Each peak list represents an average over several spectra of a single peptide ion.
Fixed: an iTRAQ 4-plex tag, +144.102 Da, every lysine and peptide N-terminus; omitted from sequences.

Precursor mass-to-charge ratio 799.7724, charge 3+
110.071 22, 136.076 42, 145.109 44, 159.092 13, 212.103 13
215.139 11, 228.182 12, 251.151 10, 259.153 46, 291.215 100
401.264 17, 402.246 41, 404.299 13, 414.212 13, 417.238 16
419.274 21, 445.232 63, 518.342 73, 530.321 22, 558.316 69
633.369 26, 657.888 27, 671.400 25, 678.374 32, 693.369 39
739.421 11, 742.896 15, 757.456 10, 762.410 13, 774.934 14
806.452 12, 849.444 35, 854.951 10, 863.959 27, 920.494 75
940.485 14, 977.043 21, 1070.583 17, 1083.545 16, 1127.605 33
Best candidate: NWIIEIEKYASEDVQK, probability 0.99
PTMs: only the fixed ones
Residues the ladder does not order: E5-I6
Fragment assignments:
291.215 → y1+
518.342 → y3+
558.316 → b3+
445.232 → b2+
259.153 → b1+
145.109 → whole tag
136.076 → Y immonium
402.246 → y2-NH3+
849.444 → y6+
678.374 → y9++
863.959 → y12++
657.888 → b8++
633.369 → y4+
671.400 → b4+
530.321 → a3+
977.043 → y14++
419.274 → y2+
401.264 → y2-H2O+
417.238 → a2+
1083.545 → y8+
742.896 → y10++
774.934 → b10++
940.485 → b13++
762.410 → y5+
159.092 → W immonium
739.421 → b9++
854.951 → y12-H2O++

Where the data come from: Sample from Plasmodium falciparum. Tandem mass spectra were obtained by HCD.